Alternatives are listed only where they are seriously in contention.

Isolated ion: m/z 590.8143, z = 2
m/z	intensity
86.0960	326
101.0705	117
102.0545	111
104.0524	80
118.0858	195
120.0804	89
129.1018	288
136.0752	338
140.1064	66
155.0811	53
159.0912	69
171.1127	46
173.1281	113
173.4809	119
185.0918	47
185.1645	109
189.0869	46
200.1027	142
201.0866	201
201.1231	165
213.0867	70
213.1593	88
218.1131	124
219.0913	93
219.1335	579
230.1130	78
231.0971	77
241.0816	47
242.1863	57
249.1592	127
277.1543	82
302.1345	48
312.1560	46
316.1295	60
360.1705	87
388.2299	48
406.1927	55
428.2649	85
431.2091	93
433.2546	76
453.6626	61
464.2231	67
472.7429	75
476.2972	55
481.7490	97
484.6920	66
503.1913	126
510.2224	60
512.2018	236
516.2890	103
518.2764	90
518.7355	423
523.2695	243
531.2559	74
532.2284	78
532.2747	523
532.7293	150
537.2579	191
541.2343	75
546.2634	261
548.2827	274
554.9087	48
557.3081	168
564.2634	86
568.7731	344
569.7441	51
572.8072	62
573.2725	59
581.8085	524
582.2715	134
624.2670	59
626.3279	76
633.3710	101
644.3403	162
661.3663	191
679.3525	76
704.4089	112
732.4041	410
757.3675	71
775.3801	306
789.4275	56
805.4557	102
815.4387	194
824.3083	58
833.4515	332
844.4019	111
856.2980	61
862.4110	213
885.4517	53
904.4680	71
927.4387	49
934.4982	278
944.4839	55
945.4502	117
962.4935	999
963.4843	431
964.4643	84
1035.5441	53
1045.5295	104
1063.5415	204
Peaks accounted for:
y1: 118.0858
y2: 219.1335
y8: 904.4680
b2: 277.1543
b3: 433.2546
b4: 548.2827
b5: 661.3663
b6: 732.4041
b7: 833.4515
b8: 962.4935
b8^2: 481.7490
b9: 1063.5415
b9^2: 532.2747
y2-H2O: 201.1231
y4-H2O: 431.2091
b4-NH3: 531.2559
b5-NH3: 644.3403
b7-H2O: 815.4387
b8-H2O: 944.4839
b8-H2O^2: 472.7429
b9-H2O: 1045.5295
b9-H2O^2: 523.2695
a2: 249.1592
a5: 633.3710
a6: 704.4089
a7: 805.4557
a8: 934.4982
a9: 1035.5441
precursor-H2O^2: 581.8085
int TE-H2O: 213.0867
int TE: 231.0971
int ATE: 302.1345
imm(L/I): 86.0960
imm(E): 102.0545
imm(Y): 136.0752
Putative peptide: YIRDIATETV (prob. 99%)
Modifications: none | Elemental formula: C52H85N13O18 | Precursor error: +0.4 ppm | Cleavages seen: 8 of 9 | Species: Homo sapiens | Order not shown by the fragments: Y1-I2

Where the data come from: Organism of origin: Homo sapiens. Sample conditions: run type: fraction series; strain: SK-N-MC expressing HLA-A*02:01; material: cells; health: Ewing sarcoma; treatment: interferon gamma; dose: 100 IU/mL; time: 24 h; extract: HLA class I peptides (bb7.2 immunoprecipitation); fraction: 7. Protease treatment was omitted before the peptides were measured. Spectra from Orbitrap Fusion, fragmentation method HCD.